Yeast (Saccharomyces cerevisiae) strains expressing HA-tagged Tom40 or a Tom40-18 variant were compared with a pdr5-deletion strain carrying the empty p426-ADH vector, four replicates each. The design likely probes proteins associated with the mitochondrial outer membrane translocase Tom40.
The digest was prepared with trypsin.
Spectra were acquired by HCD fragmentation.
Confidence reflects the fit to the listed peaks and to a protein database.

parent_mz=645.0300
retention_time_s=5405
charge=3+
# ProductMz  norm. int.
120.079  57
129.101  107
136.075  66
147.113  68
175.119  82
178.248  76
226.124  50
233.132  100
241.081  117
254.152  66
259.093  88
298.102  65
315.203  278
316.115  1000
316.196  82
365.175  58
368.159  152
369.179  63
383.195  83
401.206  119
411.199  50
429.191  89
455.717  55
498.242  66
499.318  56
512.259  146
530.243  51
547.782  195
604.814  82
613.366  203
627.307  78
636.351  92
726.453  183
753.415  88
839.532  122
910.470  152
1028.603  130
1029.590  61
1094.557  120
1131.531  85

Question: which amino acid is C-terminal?
Lysine (K)

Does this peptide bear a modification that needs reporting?
No modification to report.

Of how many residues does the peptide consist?
18 residues.

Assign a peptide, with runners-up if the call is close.
SKVEHEAELALLNALPAK
Confidence in the match: firm

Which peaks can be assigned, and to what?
{"y1-H2O": 129.101, "y1": 147.113, "b3": 315.203, "b8++": 455.717, "y5": 499.318, "b9++": 512.259, "b10++": 547.782, "y6": 613.366, "y7": 726.453, "y8": 839.532, "b10": 1094.557}

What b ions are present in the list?
b3, b8, b9 and b10.

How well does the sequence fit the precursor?
From the calculated m/z, 645.0300, an error of +0.1 ppm follows.

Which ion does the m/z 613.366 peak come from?
The m/z 613.366 peak is y6, meaning the last 6 residues (NALPAK), charge 1+.